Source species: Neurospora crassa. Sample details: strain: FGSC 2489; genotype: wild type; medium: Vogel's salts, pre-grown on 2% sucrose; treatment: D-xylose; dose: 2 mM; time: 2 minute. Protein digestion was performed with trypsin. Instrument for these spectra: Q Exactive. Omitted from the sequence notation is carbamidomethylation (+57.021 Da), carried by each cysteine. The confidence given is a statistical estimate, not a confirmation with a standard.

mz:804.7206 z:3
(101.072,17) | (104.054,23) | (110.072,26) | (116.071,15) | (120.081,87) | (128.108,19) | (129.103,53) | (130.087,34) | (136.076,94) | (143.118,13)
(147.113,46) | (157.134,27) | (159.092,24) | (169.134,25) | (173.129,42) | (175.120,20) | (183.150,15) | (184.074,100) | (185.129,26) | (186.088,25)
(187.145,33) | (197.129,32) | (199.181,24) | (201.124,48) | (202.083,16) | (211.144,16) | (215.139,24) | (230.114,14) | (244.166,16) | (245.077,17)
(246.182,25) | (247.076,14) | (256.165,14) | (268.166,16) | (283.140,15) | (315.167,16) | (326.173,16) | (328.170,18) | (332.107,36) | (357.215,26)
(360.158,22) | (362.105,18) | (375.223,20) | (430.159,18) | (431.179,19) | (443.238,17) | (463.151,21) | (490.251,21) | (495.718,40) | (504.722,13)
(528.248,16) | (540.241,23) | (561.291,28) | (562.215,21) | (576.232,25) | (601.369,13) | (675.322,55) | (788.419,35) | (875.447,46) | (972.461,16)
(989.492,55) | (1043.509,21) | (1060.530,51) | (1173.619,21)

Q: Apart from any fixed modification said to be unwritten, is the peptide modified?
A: No, none.

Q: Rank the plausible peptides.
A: VTDDMIYTSAAALANSLNADEVK
Assignment confidence: firm

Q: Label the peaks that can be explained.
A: y1 (147.113); y2 (246.182); y3 (375.223); y4 (490.251); y5 (561.291); y6 (675.322); y7 (788.419); y8 (875.447); y9 (989.492); y10 (1060.530); y11 (1173.619); b2 (201.124); b4 (431.179); b5 (562.215); y1-H2O (129.103); y1-NH3 (130.087); y3-H2O (357.215); y9-NH3 (972.461); y10-NH3 (1043.509); a2 (173.129); internal AL-CO (157.134); internal NS-H2O (184.074); internal AL (185.129); internal AN (186.088); internal NS (202.083); internal SAA (230.114); internal DE (245.077); internal DM (247.076); internal AAL (256.165); internal NSL (315.167); internal TDD (332.107); internal DMI (360.158); internal DDM (362.105); internal NADE (430.159); internal TDDM (463.151); Imm-M (104.054); Imm-Y (136.076)